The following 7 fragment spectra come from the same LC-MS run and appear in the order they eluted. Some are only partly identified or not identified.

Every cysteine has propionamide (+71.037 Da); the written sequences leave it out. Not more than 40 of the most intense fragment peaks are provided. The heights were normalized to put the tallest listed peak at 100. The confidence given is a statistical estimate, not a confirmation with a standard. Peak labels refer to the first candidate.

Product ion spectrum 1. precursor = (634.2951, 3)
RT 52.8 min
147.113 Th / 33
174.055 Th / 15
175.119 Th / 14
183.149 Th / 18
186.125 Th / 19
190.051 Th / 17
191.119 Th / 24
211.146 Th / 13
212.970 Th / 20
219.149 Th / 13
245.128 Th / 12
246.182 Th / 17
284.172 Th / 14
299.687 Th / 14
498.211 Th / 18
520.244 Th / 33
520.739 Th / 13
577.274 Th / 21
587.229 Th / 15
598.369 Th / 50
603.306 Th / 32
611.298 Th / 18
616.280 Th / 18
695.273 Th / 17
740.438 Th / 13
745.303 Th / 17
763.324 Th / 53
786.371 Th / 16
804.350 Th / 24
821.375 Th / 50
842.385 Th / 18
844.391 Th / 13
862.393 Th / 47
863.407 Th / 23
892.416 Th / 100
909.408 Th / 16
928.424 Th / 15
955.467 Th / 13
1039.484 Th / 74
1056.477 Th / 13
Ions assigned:
m/z 147.113: y1 +K
m/z 246.182: y2 +V
m/z 603.306: y5 +NNE
m/z 821.375: y6 +W[Dioxidation]
m/z 892.416: y7 +A
m/z 1039.484: y8 +F
m/z 520.244: y8 2+
m/z 763.324: b6
m/z 862.393: b7 +V
m/z 804.350: y6-NH3
m/z 616.280: b5-H2O
m/z 844.391: b7-H2O
Proposed peptide: FKNEDEVFAW[Dioxidation]NNEVK
Estimated confidence: 0.90
Not ruled out: none close
Modified residues: dioxidation on W10; Calculated monoisotopic mass: 1899.8639 Da; Protein: Alpha-aminoadipic semialdehyde dehydrogenase (ALDH7A1, Q2KJC9); Organism: Bos taurus

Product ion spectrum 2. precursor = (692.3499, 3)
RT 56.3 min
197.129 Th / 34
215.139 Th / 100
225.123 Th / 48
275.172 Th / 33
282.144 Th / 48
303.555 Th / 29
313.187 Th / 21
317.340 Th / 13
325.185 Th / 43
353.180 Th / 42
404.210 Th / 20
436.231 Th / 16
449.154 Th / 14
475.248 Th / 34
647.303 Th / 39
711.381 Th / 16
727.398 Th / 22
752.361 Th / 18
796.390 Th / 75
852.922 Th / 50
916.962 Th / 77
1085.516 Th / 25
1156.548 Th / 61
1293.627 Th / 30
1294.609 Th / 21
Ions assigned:
m/z 275.172: y3 +GAK
m/z 404.210: y4 +E
m/z 475.248: y5 +A
m/z 1085.516: y11
m/z 1156.548: y12 +A
m/z 1293.627: y13 +H
m/z 647.303: y13 2+
m/z 796.390: y16 2+ +AQV
m/z 852.922: y17 2+ +I
m/z 916.962: y19 2+ +GA
m/z 752.361: y15-NH3 2+
m/z 225.123: b2-H2O
m/z 282.144: b3-H2O
m/z 353.180: b4-H2O
m/z 215.139: a2
m/z 313.187: int IAQ
m/z 436.231: int AQVH
Proposed peptide: EIGAIAQVHAEN[Ammonia-loss]GDLVAEGAK
Estimated confidence: 0.35
Not ruled out: none close

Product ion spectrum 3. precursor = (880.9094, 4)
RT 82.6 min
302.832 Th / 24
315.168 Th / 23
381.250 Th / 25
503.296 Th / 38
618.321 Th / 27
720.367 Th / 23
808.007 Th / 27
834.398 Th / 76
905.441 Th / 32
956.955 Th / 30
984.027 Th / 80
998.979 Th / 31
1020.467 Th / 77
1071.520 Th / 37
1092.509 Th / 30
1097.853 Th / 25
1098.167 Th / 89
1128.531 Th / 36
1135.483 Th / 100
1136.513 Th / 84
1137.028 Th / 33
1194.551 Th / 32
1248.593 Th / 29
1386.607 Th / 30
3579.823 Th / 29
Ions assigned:
m/z 503.296: y4
m/z 618.321: y5 +D
m/z 834.398: y7 +TD
m/z 905.441: y8 +A
m/z 1020.467: y9 +D
m/z 1135.483: y10 +D
m/z 1248.593: y11 +L
m/z 1098.167: y28 3+
m/z 315.168: b3 +NLS
m/z 998.979: b17 2+
m/z 1136.513: b19 2+ +CT
Proposed peptide: NLSQILSDREEIAHN[Deamidated]M[Oxidation]QCTLDDATDDWGIK selected as M+1
Estimated confidence: 0.60
Not ruled out: NLSQILSDREEIAHNM[Oxidation]Q[Deamidated]CTLDDATDDWGIK selected as M+1, 0.15; NLSQ[Deamidated]ILSDREEIAHNM[Oxidation]QCTLDDATDDWGIK selected as M+1, 0.10; NLSQILSDREEIAHNM[Oxidation]QCTLDDATDDWGIK selected as M+2, 0.05
Protein: Stomatin (STOM, A0AAA9RSI1); Organism: Bos taurus

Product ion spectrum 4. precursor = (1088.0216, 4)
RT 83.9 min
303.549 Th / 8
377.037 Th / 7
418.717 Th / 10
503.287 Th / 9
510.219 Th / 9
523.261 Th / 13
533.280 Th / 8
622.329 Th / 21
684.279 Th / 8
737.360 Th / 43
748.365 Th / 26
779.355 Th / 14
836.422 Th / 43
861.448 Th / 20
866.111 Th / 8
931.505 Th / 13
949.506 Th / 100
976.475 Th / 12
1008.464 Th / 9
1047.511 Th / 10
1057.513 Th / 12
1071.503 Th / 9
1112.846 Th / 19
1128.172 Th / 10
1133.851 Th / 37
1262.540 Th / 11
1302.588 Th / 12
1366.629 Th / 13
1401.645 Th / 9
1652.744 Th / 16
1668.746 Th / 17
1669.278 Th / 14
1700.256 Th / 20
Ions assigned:
m/z 503.287: y4
m/z 748.365: y7 +GGM
m/z 861.448: y8 +I
m/z 976.475: y9 +D
m/z 1047.511: y10 +A
m/z 1668.746: y15
m/z 1700.256: y31 2+
m/z 1133.851: y31 3+
m/z 523.261: b5
m/z 622.329: b6 +V
m/z 737.360: b7 +D
m/z 836.422: b8 +V
m/z 418.717: b8 2+
m/z 949.506: b9 +L
m/z 931.505: b9-H2O
m/z 510.219: int PPEAD
Proposed peptide: HSNALVDVLPPEADSSIMMLTSDQKPDVM[Oxidation]YADIGGMDIQK selected as M+1
Estimated confidence: 0.55
Not ruled out: HSNALVDVLPPEADSSIMM[Oxidation]LTSDQKPDVMYADIGGMDIQK selected as M+1, 0.15; HSNALVDVLPPEADSSIM[Oxidation]MLTSDQKPDVMYADIGGMDIQK selected as M+1, 0.15
Protein: 26S proteasome regulatory subunit 6B (PSMC4, Q3T030); Organism: Bos taurus

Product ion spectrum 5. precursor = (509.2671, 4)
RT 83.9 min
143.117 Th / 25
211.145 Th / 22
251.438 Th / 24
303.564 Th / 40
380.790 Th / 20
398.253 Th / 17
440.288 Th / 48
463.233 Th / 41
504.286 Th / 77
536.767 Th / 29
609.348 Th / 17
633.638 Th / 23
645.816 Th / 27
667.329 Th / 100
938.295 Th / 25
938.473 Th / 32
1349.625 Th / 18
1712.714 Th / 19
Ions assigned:
m/z 504.286: y4
m/z 463.233: b8 2+
m/z 536.767: b9 2+ +F
m/z 667.329: b11 2+ +FN
m/z 440.288: y4-CH4SO
m/z 211.145: int PL
Proposed peptide: QDRFAGLHFFNPVPLM[Oxidation]K selected as M+1
Estimated confidence: 0.90
Not ruled out: none close
Modified residues: oxidation on M16; Calculated monoisotopic mass: 2032.0353 Da

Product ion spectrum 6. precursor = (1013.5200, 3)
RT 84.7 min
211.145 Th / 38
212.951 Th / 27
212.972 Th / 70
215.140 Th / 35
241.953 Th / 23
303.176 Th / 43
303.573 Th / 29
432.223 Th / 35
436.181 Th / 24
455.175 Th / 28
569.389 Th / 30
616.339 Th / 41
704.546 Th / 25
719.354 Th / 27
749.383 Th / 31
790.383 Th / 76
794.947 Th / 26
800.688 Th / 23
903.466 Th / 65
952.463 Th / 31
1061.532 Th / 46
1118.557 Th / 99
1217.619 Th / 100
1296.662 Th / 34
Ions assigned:
m/z 303.176: y2 +QR
m/z 432.223: y3 +E
m/z 616.339: y5 +AL
m/z 903.466: y7 +LC
m/z 1061.532: y9 +SA
m/z 1118.557: y10 +G
m/z 1217.619: y11 +V
m/z 790.383: b7
m/z 215.140: a2
m/z 211.145: int PI
Proposed peptide: ELLTEFGYKGEETPIIVGSALCALEQR selected as M+1
Estimated confidence: 0.90
Not ruled out: none close
Modified residues: only the fixed ones; Calculated monoisotopic mass: 3036.5478 Da; Protein: Elongation factor Tu, mitochondrial (TUFM, P49410); Organism: Bos taurus

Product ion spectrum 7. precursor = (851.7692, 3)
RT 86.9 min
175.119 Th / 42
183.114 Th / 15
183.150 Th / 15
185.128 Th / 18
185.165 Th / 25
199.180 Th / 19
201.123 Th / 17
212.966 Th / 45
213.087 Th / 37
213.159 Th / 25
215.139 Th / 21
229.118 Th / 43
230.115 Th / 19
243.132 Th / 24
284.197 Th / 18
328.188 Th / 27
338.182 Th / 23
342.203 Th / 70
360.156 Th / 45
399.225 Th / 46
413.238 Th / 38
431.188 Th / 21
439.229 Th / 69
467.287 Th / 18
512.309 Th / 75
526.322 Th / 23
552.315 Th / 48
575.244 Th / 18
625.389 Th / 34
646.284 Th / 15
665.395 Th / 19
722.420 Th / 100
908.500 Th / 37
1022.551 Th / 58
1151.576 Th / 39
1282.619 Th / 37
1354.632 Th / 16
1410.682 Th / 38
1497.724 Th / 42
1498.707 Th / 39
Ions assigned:
m/z 175.119: y1 +R
m/z 338.182: y2 +Y
m/z 439.229: y3 +T
m/z 552.315: y4 +I
m/z 665.395: y5 +L
m/z 722.420: y6 +G
m/z 908.500: y7 +W
m/z 1022.551: y8 +N
m/z 1151.576: y9 +E
m/z 1282.619: y10 +M
m/z 1410.682: y12 +GA
m/z 1497.724: y13 +S
m/z 229.118: b2 +LD
m/z 342.203: b3 +L
m/z 512.309: b5 +VA
m/z 625.389: b6 +I
m/z 201.123: a2
m/z 185.128: int AI
m/z 185.165: int LV-CO
m/z 213.087: int PD
m/z 213.159: int LV
m/z 215.139: int IT
m/z 284.197: int LVA
m/z 328.188: int DLV
m/z 360.156: int PDF
m/z 399.225: int DLVA
m/z 575.244: int PDFASG
Proposed peptide: LDLVAIPDFASGAMENWGLITYR selected as M+1
Estimated confidence: 0.99
Not ruled out: none close
Modified residues: none; Calculated monoisotopic mass: 2551.2781 Da; Protein: Endoplasmic reticulum aminopeptidase 2 (ERAP2, A6QPT7); Organism: Bos taurus

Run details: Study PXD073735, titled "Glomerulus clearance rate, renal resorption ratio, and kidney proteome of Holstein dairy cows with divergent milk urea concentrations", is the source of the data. The sample was sourced from Bos taurus. Experimental condition: strain: German Holstein; material: kidney cortex and medulla; medium: total mixed ration, 15% crude protein. Digestion: trypsin. Analysis was carried out on Q Exactive HF.